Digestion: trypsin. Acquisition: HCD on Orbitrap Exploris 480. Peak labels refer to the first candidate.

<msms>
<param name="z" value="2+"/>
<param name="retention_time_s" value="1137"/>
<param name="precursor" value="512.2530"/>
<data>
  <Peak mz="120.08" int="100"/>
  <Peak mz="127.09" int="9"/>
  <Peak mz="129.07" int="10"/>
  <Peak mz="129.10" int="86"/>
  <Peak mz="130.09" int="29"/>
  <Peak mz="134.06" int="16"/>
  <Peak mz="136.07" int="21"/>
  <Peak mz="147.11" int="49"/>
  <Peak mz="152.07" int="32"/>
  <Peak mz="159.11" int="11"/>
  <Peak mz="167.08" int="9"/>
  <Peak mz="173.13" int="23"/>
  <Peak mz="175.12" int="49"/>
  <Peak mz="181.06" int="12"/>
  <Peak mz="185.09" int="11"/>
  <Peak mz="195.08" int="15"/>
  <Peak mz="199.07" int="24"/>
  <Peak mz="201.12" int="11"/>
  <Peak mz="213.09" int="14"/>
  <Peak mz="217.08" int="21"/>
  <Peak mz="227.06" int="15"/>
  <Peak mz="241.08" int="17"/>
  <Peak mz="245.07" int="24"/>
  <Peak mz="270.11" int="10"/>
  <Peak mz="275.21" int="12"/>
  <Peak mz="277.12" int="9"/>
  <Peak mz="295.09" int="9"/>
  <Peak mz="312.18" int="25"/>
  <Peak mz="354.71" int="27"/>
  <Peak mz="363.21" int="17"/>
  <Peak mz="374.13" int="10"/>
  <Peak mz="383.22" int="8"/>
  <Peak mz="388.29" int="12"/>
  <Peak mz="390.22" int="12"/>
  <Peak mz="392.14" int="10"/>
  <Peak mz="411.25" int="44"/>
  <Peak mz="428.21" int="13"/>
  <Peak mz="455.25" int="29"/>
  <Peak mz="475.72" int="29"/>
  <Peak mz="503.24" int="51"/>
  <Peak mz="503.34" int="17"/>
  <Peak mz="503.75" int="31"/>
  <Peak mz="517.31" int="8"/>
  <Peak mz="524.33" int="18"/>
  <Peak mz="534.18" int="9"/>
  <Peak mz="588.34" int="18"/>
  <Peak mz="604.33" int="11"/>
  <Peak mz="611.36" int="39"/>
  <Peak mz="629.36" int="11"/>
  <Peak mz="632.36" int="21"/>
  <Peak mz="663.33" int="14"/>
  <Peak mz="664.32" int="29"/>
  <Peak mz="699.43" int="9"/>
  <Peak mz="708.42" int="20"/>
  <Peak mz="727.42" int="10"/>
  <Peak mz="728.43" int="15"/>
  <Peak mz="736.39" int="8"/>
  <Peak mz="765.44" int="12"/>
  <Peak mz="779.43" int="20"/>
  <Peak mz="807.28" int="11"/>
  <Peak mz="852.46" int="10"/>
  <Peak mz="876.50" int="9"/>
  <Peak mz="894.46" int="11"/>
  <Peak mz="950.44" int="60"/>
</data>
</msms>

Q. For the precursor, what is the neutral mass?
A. (m/z − 1.00728) × 2 = 1022.491 Da.

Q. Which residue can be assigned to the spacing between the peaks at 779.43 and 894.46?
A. The two peaks differ by 115.03; this matches aspartate (D), residue mass 115.03.

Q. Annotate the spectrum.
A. 147.11 y1, 275.21 y2, 388.29 y3, 632.36 y5, 779.43 y6, 390.22 y6++, 894.46 y7, 245.07 b2, 392.14 b3, 129.10 y1-H2O, 130.09 y1-NH3, 227.06 b2-H2O, 374.13 b3-H2O, 217.08 a2, 120.08 immonium F

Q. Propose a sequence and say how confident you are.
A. {"EDFEDLKK": 0.99}

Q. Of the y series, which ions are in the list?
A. y1, y2, y3, y5, y6 and y7.